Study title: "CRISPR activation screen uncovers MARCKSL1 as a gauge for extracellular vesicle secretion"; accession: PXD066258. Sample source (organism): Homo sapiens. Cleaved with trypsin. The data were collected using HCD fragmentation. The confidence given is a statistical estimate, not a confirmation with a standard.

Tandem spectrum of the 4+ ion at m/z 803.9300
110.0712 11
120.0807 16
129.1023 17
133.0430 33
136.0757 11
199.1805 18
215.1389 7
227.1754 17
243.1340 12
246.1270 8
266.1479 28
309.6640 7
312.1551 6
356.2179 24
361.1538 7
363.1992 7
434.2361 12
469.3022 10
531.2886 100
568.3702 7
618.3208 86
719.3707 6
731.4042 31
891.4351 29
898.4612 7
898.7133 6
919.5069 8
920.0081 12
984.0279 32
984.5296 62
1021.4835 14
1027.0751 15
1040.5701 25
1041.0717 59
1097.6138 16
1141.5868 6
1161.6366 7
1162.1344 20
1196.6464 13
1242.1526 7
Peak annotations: 363.1992 [y3], 434.2361 [y4], 531.2886 [y5], 266.1479 [y5(2+)], 618.3208 [y6], 309.6640 [y6(2+)], 731.4042 [y7], 891.4351 [y8], 227.1754 [b2], 356.2179 [b3], 469.3022 [b4], 568.3702 [b5], 919.5069 [b16(2+)], 984.0279 [b17(2+)], 1040.5701 [b18(2+)], 1161.6366 [b20(2+)], 199.1805 [a2], 215.1389 [internal LE-CO], 243.1340 [internal LE], 361.1538 [internal C(cam)LS], 110.0712 [immonium H], 133.0430 [immonium C(cam)], 136.0757 [immonium Y], 920.0081 [b16(2+) 13C], 984.5296 [b17(2+) 13C], 1041.0717 [b18(2+) 13C]
Leading candidate: LLEIVSYKIIGVHQEDELLEC(cam)LSPATSR
Match probability: 0.99
Other contenders: none in contention
PTMs: carbamidomethylation on C21
Chemical formula: C142H234N36O46S
Share of listed intensity explained: 81%
Backbone bonds with an ion: 13 of 27
Observed mass: 3211.691 Da